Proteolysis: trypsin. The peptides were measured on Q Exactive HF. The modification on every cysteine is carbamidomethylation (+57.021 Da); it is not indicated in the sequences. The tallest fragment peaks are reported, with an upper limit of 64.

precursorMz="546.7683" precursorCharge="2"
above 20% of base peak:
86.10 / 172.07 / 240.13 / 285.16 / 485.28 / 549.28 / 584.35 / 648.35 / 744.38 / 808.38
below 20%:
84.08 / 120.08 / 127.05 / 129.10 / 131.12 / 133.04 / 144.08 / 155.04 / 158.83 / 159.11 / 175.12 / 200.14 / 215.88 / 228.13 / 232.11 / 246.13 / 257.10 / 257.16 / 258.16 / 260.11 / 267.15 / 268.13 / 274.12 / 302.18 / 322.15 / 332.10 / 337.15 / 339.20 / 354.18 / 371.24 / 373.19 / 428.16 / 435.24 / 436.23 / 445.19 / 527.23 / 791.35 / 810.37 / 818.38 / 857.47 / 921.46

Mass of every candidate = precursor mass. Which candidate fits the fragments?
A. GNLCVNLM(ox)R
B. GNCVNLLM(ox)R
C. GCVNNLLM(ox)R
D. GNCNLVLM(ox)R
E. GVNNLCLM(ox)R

The answer is A. Number of matched b and y ions: 10 for A, 6 for B, 3 for C, 6 for D and 3 for E.

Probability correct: 0.99
Fragment matches:
86.10,Imm-L/I
133.04,Imm-C(cam)
144.08,a2
155.04,b2-17
172.07,b2
175.12,y1
200.14,internal NL-28
228.13,internal NL
232.11,internal CV-28
246.13,internal LC-28
257.16,a3
258.16,y2-64
260.11,internal CV
267.15,b3-18
268.13,b3-17
274.12,internal LC
285.16,b3
322.15,y2
371.24,y3-64
428.16,b4-17
435.24,y3
445.19,b4
485.28,y4-64
527.23,b5-17
549.28,y4
584.35,y5-64
648.35,y5
744.38,y6-64
791.35,y6-17
808.38,y6
857.47,y7-64
921.46,y7